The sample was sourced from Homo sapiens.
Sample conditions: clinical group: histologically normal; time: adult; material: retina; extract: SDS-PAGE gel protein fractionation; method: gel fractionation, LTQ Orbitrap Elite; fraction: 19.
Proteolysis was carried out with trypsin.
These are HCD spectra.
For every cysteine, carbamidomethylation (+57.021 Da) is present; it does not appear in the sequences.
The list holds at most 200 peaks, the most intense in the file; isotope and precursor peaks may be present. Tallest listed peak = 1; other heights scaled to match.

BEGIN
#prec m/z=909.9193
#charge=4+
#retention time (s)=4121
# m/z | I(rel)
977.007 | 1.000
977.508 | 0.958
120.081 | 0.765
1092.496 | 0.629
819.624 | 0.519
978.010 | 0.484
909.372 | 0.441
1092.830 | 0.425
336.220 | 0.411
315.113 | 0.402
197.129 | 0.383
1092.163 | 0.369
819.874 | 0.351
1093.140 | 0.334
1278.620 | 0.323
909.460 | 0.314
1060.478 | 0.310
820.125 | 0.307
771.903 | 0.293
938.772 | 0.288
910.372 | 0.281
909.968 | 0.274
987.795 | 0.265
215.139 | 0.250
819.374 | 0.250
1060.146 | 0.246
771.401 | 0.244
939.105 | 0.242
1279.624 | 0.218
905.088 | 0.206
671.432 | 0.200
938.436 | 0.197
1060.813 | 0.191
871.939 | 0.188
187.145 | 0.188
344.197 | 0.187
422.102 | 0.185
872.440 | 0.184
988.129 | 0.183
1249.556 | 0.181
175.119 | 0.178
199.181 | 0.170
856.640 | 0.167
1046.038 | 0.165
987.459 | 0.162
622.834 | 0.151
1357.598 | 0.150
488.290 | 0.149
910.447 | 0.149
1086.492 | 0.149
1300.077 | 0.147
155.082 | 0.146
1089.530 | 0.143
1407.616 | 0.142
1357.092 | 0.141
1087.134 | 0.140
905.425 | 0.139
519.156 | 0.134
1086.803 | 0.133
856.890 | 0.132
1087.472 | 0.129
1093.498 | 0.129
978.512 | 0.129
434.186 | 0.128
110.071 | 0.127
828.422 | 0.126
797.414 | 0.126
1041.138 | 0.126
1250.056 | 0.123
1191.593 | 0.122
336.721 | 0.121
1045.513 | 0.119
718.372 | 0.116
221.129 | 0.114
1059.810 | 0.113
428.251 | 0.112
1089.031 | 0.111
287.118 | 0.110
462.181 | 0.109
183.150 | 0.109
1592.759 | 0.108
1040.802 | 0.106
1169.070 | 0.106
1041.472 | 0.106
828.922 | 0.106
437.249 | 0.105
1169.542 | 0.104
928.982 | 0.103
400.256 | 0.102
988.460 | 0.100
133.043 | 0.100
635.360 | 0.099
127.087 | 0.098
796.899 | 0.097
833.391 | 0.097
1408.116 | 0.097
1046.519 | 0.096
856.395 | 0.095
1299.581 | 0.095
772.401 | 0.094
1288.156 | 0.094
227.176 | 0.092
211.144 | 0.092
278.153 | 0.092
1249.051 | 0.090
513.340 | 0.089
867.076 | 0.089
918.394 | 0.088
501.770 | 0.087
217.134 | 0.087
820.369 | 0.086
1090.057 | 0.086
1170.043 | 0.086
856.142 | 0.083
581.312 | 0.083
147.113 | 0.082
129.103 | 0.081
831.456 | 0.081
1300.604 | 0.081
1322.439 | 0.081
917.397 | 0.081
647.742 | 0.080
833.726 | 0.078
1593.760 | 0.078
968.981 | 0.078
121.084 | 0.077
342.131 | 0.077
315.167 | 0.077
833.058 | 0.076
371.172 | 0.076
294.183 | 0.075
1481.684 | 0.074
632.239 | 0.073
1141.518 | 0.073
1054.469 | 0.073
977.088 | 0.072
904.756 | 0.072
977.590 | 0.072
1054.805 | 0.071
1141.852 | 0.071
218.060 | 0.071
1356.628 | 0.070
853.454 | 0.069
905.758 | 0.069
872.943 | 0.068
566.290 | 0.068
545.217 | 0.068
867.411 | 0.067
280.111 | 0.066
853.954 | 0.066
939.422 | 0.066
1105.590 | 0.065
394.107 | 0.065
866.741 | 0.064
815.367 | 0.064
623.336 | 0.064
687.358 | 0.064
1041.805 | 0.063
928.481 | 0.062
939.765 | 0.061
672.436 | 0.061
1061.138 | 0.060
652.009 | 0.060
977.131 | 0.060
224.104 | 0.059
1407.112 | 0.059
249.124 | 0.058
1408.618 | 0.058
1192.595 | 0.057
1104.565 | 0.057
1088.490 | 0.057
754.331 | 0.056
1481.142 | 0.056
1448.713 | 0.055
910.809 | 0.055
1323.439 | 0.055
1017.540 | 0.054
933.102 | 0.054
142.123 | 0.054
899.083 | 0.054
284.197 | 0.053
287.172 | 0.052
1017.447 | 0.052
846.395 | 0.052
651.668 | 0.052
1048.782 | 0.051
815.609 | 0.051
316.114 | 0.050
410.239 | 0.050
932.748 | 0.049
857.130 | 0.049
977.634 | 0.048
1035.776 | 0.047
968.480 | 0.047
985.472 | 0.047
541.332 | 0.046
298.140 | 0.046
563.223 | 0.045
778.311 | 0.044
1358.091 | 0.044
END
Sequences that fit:
* ITFPGCFTN(deam)TCCSHPLSNPAELEESDALGVRR, moderate, 80%
* ITFPGCFTNTCCSHPLSNPAELEESDALGVRR via the M+1 peak, very low, 15%
Either deamidation, or the instrument picked a heavier isotope.
Organism: Homo sapiens | Precursor neutral mass: 3635.648 Da
Interpreted peaks, taking the likeliest candidate: imm H (110.071); imm F (120.081); imm F iso1 (121.084); imm C(cam) (133.043); y1 (175.119); a2 (187.145); b2-H2O (197.129); b2 (215.139); internal PAE (298.140); internal PGC (315.113); internal LSN (315.167); internal PGC iso1 (316.114); y6++ (336.220); y6++ iso1 (336.721); b3-H2O (344.197); y8++ (437.249); internal FPGC (462.181); y9++ (501.770); y10++ (566.290); y11++ (622.834); y11++ iso1 (623.336); y18+++ (651.668); y6 (671.432); y6 iso1 (672.436); y12++ (687.358); y14++ (771.401); y14++ iso1 (771.903); y14++ iso2 (772.401); y29++++ (819.624); y29++++ iso1 (819.874); y29++++ iso2 (820.125); y29++++ iso3 (820.369); y15++ (828.422); y15++ iso1 (828.922); y22+++ (833.058); y22+++ iso1 (833.391); y22+++ iso2 (833.726); y23+++ (866.741); y23+++ iso1 (867.076); y23+++ iso2 (867.411); y16++ (871.939); y16++ iso1 (872.440); y16++ iso2 (872.943); y24+++ (905.088); y24+++ iso1 (905.425); y24+++ iso2 (905.758); y17++ (928.481); y17++ iso1 (928.982); y18++ (977.007); y18++ iso1 (977.508); y18++ iso2 (978.010); y18++ iso3 (978.512); y28+++ (1060.146); y28+++ iso1 (1060.478); y28+++ iso2 (1060.813); y28+++ iso3 (1061.138); y30+++ (1141.518); y30+++ iso1 (1141.852); y21++ (1169.070)